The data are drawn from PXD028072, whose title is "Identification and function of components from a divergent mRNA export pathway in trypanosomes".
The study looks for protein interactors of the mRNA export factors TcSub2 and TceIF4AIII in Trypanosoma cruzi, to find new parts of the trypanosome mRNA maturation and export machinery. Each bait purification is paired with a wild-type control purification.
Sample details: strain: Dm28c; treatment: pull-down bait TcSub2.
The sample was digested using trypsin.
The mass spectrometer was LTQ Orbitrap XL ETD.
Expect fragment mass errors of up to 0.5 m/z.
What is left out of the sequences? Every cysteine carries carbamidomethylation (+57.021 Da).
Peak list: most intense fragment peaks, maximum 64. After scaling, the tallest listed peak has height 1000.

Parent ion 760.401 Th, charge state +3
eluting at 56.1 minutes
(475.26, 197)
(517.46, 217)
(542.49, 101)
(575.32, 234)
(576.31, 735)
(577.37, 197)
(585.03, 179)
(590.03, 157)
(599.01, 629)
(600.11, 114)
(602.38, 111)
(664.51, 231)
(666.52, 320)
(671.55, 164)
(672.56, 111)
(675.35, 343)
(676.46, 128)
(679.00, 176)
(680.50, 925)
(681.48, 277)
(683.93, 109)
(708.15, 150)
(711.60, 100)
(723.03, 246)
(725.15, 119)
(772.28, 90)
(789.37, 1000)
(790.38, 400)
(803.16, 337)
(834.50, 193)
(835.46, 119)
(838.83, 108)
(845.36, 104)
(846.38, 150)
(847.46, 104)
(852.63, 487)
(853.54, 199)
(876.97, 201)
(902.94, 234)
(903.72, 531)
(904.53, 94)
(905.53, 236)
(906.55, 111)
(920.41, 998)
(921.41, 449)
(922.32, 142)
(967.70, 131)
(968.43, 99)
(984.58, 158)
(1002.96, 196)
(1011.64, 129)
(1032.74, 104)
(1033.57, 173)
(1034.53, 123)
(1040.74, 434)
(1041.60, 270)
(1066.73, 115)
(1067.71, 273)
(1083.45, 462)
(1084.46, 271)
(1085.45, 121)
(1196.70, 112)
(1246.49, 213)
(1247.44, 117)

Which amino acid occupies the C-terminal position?
Residue: lysine (K).

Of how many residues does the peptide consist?
Its length is 20 residues.

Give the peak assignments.
y_4 (475.26), y_5 (576.31), y_6 (675.35), y_7 (789.37), y_8 (920.41), y_9 (1083.45), y_10 (1246.49), y_15++ (876.97), y_18++ (1040.74), b_8 (834.50), b_9 (905.53), b_10 (1033.57), b_10++ (517.46), b_11 (1196.70), b_11++ (599.01), b_12++ (680.50), b_14++ (803.16), b_15++ (852.63), b_16++ (902.94), b_17++ (967.70), b_18++ (1002.96), y_5 isotope (577.37), y_6 isotope (676.46), y_7 isotope (790.38), b_8 isotope (835.46), b_9 isotope (906.55), y_8 isotope (921.41), b_10 isotope (1034.53), y_9 isotope (1084.46), y_10 isotope (1247.44)

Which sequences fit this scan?
AKLTLHGLAQYYMNVTEAQK
Reliability: 0.99

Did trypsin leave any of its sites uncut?
Cleavage was missed after K2, for a total of 1.

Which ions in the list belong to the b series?
b8, b9, b10, b11, b12, b14, b15, b16, b17 and b18.

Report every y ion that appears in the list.
y4, y5, y6, y7, y8, y9, y10, y15 and y18.

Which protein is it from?
RNA helicase (TCDM_04204, V5B1V6), residues 251 to 270.